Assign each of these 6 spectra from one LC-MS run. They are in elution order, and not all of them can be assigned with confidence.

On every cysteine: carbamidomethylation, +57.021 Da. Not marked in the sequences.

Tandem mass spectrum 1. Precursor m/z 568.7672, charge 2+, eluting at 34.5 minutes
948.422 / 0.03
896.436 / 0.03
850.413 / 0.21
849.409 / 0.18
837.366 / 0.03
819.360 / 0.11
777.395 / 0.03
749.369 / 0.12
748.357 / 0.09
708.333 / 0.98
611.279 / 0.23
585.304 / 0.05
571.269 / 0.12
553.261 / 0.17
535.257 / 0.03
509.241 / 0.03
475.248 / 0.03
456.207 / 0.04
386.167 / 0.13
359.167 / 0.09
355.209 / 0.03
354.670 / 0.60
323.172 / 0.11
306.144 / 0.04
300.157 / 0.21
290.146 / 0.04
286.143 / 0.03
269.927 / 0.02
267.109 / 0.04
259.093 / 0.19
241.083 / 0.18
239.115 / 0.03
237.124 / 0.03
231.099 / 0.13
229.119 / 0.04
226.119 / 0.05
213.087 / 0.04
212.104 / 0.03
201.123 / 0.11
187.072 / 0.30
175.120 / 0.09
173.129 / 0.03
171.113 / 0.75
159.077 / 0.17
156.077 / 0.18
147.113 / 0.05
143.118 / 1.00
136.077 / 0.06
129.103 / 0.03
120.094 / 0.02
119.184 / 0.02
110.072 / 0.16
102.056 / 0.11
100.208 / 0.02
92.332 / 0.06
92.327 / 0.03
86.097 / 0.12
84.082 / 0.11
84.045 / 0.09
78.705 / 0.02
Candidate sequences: none found

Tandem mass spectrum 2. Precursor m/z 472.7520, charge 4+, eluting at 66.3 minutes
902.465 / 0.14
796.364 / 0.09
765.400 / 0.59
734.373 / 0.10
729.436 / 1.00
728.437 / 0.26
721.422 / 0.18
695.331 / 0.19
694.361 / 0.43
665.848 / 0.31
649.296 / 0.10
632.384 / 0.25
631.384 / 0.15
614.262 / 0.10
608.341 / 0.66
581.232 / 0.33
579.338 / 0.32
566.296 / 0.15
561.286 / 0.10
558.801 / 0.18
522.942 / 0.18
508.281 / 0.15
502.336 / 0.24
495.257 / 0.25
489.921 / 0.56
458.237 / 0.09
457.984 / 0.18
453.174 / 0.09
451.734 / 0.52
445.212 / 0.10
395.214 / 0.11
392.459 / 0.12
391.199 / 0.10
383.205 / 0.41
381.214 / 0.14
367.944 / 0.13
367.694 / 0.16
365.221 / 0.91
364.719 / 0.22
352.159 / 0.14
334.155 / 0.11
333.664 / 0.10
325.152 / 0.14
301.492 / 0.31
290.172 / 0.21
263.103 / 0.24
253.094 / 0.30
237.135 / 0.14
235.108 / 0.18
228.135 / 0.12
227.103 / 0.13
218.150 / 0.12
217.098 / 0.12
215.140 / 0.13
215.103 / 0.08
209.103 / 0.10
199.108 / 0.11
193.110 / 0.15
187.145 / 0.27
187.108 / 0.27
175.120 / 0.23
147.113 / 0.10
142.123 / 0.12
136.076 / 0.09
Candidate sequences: none found
Seems to contain ions of: AEHDQLLLNYAK, charge 3, m/z 472.25; its peaks: 147.113: y1+, 218.150: y2+, 381.214: y3+, 453.174: b4+, 495.257: y4+, 581.232: b5+, 608.341: y5+, 721.422: y6+

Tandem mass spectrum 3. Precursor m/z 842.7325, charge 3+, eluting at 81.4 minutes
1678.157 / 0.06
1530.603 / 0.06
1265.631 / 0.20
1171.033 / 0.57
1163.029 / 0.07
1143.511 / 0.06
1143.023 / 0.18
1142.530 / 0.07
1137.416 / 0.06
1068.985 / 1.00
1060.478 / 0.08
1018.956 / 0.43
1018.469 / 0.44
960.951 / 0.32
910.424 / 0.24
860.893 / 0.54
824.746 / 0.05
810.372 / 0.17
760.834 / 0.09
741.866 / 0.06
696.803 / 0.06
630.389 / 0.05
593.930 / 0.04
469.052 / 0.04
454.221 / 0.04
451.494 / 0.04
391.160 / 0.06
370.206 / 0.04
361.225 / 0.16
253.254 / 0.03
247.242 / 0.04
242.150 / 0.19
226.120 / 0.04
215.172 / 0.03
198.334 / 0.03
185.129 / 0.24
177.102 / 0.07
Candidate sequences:
#1 ALGFTDTVTVQVRPQCECQCR via the M+1 peak: strong
Modified residues: only the fixed ones
Matched peaks: 1068.985: y17++, 1171.033: y19++, 860.893: y13++, 1018.469: y16++, 960.951: y15++, 910.424: y14++, 185.129: b2+, 242.150: b3+, 1143.023: y18++ isotope, 810.372: y12++, 760.834: y11++, 1060.478: y17-NH3++, 1142.530: y18++, 696.803: y10++, 1137.416: y8+, 226.120: internal PQ

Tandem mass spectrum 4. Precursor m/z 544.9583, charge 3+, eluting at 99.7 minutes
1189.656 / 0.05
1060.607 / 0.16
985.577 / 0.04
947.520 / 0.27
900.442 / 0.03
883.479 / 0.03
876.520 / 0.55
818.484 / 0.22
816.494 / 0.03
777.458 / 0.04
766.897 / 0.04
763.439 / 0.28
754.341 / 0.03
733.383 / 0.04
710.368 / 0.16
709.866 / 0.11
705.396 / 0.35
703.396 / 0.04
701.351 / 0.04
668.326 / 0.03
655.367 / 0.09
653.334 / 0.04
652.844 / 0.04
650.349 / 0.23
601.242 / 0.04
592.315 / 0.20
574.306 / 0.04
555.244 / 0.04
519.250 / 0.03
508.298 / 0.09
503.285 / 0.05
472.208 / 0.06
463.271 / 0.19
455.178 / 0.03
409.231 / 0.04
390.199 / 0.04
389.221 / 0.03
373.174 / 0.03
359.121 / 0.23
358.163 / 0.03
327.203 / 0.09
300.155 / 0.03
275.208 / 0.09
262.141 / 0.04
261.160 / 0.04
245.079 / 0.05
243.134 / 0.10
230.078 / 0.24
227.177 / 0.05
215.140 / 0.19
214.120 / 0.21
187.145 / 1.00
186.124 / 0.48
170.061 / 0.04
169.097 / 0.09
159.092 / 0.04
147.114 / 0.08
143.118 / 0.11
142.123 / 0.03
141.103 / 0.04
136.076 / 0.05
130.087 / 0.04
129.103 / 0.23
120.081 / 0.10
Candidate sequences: not identified
Seems to contain ions of: NVLLFLQDK, charge 2, m/z 545.32; its peaks: 147.114: y1+, 214.120: b2+, 262.141: y2+, 327.203: b3+, 390.199: y3+, 503.285: y4+, 650.349: y5+, 763.439: y6+, 876.520: y7+

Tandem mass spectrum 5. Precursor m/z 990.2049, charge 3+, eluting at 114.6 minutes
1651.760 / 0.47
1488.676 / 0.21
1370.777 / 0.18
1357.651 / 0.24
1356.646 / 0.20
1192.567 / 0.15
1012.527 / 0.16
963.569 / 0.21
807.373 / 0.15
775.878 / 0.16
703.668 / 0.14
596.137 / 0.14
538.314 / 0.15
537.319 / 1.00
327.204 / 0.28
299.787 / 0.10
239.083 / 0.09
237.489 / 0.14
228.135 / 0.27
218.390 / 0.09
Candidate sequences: no confident match

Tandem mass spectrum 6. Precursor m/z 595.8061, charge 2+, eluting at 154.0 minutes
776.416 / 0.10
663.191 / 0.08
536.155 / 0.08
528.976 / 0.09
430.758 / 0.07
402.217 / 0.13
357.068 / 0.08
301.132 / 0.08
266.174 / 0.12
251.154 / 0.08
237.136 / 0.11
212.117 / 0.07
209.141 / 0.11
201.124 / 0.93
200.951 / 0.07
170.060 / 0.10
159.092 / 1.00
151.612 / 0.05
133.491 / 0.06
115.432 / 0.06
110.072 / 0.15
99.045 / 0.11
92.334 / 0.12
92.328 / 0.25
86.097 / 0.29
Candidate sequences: no reliable match

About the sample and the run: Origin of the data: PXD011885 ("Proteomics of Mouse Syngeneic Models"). Species sampled: Mus musculus. Sample conditions: strain: EL4; tumor type: T cell lymphoma; extract: membrane-enriched fraction. Proteins were proteolysed with trypsin. Instrument and fragmentation method: Q Exactive, HCD.